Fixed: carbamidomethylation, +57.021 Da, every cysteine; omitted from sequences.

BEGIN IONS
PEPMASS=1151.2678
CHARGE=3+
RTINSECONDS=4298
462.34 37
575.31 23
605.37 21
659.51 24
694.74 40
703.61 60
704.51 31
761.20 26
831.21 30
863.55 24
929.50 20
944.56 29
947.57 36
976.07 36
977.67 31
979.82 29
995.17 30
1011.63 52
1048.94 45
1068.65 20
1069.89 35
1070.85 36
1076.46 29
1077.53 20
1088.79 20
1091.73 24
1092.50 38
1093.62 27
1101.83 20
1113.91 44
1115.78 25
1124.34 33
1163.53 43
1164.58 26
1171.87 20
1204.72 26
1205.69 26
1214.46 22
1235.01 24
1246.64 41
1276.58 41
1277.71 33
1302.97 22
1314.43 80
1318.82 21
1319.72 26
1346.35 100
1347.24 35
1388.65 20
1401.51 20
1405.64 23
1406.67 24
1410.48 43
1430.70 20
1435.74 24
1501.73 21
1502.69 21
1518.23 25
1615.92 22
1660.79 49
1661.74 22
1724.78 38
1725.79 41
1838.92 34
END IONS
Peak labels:
- 462.34: y4
- 575.31: y5
- 605.37: a5
- 659.51: b11^2
- 703.61: y6 or y12^2
- 761.20: y13^2 or b6
- 929.50: y8-H2O
- 944.56: b8-NH3
- 947.57: y8
- 976.07: y17^2
- 995.17: y26^3
- 1011.63: y18^2
- 1076.46: y9
- 1077.53: y9 iso1
- 1088.79: b19^2
- 1113.91: y29^3
- 1115.78: y20-H2O^2
- 1124.34: y20^2
- 1163.53: y10
- 1164.58: y10 iso1
- 1204.72: b10
- 1276.58: y11
- 1277.71: y11 iso1
- 1302.97: y23^2
- 1346.35: y24^2
- 1388.65: y12-NH3
- 1405.64: y12
- 1406.67: y12 iso1
- 1410.48: y25^2
- 1501.73: b13
- 1502.69: b13 iso1
- 1724.78: y15
- 1725.79: y15 iso1
Candidate: ILQDYKSLQDIIAILGM[Oxidation]DELSEEDKLTVSR
Chance of being right: 99%
Molecular formula: C150H251N37O53S; Backbone bonds with an ion: 17 of 29; Observed mass: 3450.782 Da; Order not shown by the fragments: L2-D4, L8-D10, G16-D18, E23-K25, T27-R30

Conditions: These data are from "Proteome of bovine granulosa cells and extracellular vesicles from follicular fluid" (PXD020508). The sample comes from Bos taurus. Sample conditions: material: granulosa cells; setting: small antral follicles 3-6 mm; extract: SDS-PAGE 10 bands, in-gel trypsin digest. Peptides were generated by digestion with trypsin. Acquisition was done on LTQ Orbitrap Velos. Fragment m/z values are accurate only to about 0.5.